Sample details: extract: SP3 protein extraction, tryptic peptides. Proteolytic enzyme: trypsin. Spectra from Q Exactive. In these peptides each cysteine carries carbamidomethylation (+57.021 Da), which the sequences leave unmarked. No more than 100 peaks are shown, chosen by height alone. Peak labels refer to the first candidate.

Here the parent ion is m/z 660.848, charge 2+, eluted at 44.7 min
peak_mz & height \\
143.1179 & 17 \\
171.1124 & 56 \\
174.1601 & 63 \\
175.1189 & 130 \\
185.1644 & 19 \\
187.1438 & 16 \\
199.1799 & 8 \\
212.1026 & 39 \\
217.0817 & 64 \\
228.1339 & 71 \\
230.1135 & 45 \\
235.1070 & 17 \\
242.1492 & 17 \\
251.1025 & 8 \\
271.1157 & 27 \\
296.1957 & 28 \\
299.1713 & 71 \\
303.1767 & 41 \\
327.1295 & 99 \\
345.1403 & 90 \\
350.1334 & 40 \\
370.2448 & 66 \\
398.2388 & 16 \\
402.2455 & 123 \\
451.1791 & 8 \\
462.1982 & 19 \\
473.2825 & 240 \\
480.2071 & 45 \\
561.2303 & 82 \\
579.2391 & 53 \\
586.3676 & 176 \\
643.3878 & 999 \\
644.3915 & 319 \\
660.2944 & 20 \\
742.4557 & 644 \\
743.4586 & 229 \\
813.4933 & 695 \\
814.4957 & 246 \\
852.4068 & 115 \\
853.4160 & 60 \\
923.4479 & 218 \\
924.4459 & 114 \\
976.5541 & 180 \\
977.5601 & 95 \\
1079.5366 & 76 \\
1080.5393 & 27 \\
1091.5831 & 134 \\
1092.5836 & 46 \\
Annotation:
175.1189 y1
303.1767 y2
402.2455 y3
473.2825 y4
586.3676 y5
643.3878 y6
742.4557 y7
813.4933 y8
976.5541 y9
1091.5831 y10
230.1135 b3
345.1403 b4
579.2391 b6
212.1026 b3-H2O
327.1295 b4-H2O
561.2303 b6-H2O
143.1179 int. AV-CO
171.1124 int. AV
217.0817 int. TN[+0.9840]
228.1339 int. VQ
235.1070 int. YA
242.1492 int. GLA
299.1713 int. AVQ
350.1334 int. N[+0.9840]YA
451.1791 int. ATN[+0.9840]Y
644.3915 y6 M+1
743.4586 y7 M+1
814.4957 y8 M+1
977.5601 y9 M+1
1092.5836 y10 M+1
Best candidate: GATN[+0.9840]YAVGLAVQR
Probability: 99%
Alternatives: none found
Modifications: deamidation on N4
Intensity explained: 84%
Backbone bonds with an ion: 10 of 12
Observed mass: 1319.681 Da
Residues the ladder does not order: G1-T3